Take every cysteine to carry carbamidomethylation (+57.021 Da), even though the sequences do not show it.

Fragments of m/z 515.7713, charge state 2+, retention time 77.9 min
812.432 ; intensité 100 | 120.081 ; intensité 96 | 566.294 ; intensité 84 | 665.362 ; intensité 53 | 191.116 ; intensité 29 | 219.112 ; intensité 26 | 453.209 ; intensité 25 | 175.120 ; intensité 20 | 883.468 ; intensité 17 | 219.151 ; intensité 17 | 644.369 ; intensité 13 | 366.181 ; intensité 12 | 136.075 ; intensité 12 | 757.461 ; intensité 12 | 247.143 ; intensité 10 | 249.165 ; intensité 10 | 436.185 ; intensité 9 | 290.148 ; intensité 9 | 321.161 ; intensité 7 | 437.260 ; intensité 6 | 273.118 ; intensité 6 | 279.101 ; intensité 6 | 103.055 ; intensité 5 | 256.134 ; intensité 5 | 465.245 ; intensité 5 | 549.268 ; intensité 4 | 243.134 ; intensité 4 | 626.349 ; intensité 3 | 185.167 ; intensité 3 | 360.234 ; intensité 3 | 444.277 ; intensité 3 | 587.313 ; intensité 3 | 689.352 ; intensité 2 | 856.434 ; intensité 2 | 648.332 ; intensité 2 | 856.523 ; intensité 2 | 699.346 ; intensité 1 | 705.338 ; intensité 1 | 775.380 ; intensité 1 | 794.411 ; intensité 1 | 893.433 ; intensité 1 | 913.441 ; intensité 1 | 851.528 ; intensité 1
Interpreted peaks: 175.120 is y(1), 290.148 is y(2), 453.209 is y(3), 566.294 is y(4), 665.362 is y(5), 812.432 is y(6), 883.468 is y(7), 219.112 is b(2), 366.181 is b(3), 465.245 is b(4), 856.434 is b(7), 273.118 is y(2)-NH3, 436.185 is y(3)-NH3, 549.268 is y(4)-NH3, 648.332 is y(5)-NH3, 794.411 is y(6)-H2O, 191.116 is a(2), 219.151 is int. FV-CO, 247.143 is int. FV, 120.081 is imm. F, 136.075 is imm. Y
Leading candidate: FAFVLYDR
Reliability: high, 99%
Modifications: none | Molecular formula: C51H71N11O12 | Monoisotopic mass: 1029.5284 Da | Backbone bonds with an ion: 7 of 7 | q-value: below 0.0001 | Measured neutral mass: 1029.528 Da

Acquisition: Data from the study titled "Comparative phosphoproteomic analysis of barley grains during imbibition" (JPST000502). The sample: organism: Hordeum vulgare; strain: Golden Promise; material: embryo; extract: phosphopeptide enrichment (HAMMOC, titania). Enzyme used for proteolysis: trypsin. The mass spectrometer used for acquisition was TripleTOF 5600.